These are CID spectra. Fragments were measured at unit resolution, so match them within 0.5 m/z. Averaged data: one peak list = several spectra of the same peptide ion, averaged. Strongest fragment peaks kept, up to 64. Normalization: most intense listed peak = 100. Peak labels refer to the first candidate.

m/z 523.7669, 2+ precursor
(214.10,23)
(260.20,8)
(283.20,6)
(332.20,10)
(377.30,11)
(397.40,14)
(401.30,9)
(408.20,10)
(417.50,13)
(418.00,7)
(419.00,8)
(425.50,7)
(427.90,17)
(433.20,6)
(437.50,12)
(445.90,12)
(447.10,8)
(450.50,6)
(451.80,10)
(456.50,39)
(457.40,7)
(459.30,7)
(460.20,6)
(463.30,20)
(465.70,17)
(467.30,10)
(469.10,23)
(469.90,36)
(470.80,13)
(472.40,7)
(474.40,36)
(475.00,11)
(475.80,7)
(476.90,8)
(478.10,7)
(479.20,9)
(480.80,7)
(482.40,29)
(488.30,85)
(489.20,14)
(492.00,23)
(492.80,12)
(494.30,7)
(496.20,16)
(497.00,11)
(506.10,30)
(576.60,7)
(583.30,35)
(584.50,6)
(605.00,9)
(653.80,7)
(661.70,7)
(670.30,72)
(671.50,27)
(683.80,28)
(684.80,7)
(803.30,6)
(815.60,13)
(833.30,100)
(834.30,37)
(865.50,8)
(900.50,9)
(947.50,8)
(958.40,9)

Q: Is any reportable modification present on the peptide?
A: No modification to report.

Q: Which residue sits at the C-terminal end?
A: It is lysine (K).

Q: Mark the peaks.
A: y2 +LK = 260.20 | y5 +ADH = 583.30 | y6 +S = 670.30 | y7 +Y = 833.30 | y8 +N = 947.50 | y8++ = 474.40 | b2 +VN = 214.10 | b3 +Y = 377.30 | b8 = 900.50 | y4-H2O = 494.30 | y7 13C = 834.30

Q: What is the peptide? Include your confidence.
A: VNYSADHLK
Confidence in the match: confident

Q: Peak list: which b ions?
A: b2, b3 and b8.

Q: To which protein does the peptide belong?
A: Aminopeptidase 1 (ape1, Q9USX1), residues 553 to 561.

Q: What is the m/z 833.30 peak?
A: m/z 833.30 corresponds to y7, i.e. the last 7 residues (YSADHLK), charge 1+.

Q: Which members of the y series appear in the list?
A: y2, y5, y6, y7 and y8.